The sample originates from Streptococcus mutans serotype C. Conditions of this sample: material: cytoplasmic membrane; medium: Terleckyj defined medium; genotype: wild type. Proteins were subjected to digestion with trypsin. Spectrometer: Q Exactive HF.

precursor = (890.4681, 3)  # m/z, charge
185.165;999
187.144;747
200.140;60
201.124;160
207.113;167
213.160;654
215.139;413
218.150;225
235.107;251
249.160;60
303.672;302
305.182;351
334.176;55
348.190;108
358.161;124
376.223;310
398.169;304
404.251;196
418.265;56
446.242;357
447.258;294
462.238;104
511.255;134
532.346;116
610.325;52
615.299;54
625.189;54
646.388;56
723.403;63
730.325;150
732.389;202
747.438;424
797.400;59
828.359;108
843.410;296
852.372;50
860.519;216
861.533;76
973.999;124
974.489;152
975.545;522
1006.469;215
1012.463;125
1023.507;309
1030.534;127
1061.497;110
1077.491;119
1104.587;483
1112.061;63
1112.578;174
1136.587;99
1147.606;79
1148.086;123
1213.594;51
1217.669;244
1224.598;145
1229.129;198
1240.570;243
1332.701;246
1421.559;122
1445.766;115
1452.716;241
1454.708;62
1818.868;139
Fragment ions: a2 185.165 | LT-CO internal 187.144 | b2 213.160 | y9 975.545 | y10 1104.587 | y7 747.438 | LT internal 215.139 | y3 305.182 | b3 376.223 | YAY internal 398.169 | b4 447.258 | YA internal 235.107 | y12 1332.701 | y11 1217.669 | b12 1452.716 | y2 218.150 | y8 860.519 | y21^2 1229.129 | y4 404.251 | YA-CO internal 207.113 | y2-NH3 201.124 | b10 1224.598 | y16 1818.868 | YAYL internal 511.255 | y18^2 1030.534 | ELD internal 358.161 | y17^2 973.999 | y5 532.346 | y13 1445.766 | AYL internal 348.190 | y20^2 1147.606 | b6 723.403 | y19^2 1112.061 | y2-H2O 200.140 | y6 646.388 | VYA internal 334.176 | b5 610.325
Top candidate: LVYAYLKDEELDLEDLTNKVSAK (0.99)
Modified residues: none
Elemental formula: C120H193N27O41
Theoretical neutral mass: 2668.3847 Da
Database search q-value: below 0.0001
Protein's organism: Streptococcus mutans